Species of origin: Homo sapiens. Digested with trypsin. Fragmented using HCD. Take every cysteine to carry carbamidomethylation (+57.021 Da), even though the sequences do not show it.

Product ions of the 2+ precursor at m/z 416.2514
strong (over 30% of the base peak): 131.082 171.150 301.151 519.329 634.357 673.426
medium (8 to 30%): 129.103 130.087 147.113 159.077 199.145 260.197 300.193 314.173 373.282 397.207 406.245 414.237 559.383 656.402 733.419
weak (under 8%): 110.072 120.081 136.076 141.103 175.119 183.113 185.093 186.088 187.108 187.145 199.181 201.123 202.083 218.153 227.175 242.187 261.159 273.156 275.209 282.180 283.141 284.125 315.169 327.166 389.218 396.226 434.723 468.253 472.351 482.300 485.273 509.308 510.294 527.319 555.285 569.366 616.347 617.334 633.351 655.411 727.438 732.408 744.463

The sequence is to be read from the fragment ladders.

Precursor (2+) at m/z 416.2514: neutral mass 830.488 Da.

y ladder, starting at 19.018 for water plus a proton, read from the C-terminus:
y1 147.113: +128.095 = K
y2 260.197: +113.084 = L/I
y3 373.282: +113.085 = L/I
y4 472.351: +99.069 = V
y5 559.383: +87.032 = S
y6 673.426: +114.043 = N
y7 744.463: +71.037 = A
From the last y ion up to MH+: 87.03 = S

The match is the peptide SANSVLIK. Its calculated mass is 830.486 Da. The masses do not tell L from I, so that choice is not read from the ladders.

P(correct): 99%
Fragment matches: y1-H2O (129.103); y1-NH3 (130.087); a2 (131.082); y1 (147.113); b2 (159.077); int AN (186.088); int SV (187.108); int LI-CO (199.181); int NS (202.083); int LI (227.175); y2-H2O (242.187); y2 (260.197); int SVL-H2O (282.180); int NSV-H2O (283.141); int SVL (300.193); int NSV (301.151); y3 (373.282); int NSVL (414.237); y4 (472.351); y5 (559.383); y6-H2O (655.411); y6-NH3 (656.402); y6 (673.426); y7-NH3 (727.438); y7 (744.463)